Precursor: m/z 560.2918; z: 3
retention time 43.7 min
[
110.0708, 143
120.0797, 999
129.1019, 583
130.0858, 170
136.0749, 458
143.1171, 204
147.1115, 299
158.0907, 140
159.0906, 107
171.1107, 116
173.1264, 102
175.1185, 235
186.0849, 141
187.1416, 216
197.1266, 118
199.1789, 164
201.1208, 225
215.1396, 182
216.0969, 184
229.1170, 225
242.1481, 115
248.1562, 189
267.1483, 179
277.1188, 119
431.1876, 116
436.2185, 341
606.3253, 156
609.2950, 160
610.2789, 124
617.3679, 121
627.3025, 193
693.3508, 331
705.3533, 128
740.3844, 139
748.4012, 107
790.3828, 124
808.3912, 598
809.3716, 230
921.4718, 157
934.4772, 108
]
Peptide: TNNTLTIIDSGIGMTK [99%]
Chemical formula: C70H123N19O26S | Monoisotopic mass: 1677.8607 Da | Precursor error: -4.3 ppm | Share of listed intensity explained: 41% | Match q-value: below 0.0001 | Measured neutral mass: 1677.854 Da | Order not fixed by the main ion series: T1-N2, N3-T4, L5-I7, G11-I12, G13-M14
Ion assignments:
147.11 → y(1)+
248.16 → y(2)+
436.22 → y(4)+
606.33 → y(6)+
693.35 → y(7)+
808.39 → y(8)+
921.47 → y(9)+
216.10 → b(2)+
431.19 → b(4)+
129.10 → y(1)-H2O+
130.09 → y(1)-NH3+
790.38 → y(8)-H2O+
627.30 → b(6)-H2O+
740.38 → b(7)-H2O+

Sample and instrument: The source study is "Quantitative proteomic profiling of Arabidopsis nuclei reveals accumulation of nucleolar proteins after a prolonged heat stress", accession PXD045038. Origin (species): Arabidopsis thaliana. The sample: strain: Col-0; material: seedling nuclei; time: 15-day-old seedlings; medium: MS medium with 1% sucrose; extract: nuclear protein extract. Protein digestion was performed with trypsin. Tandem mass spectra were obtained on Q Exactive Plus.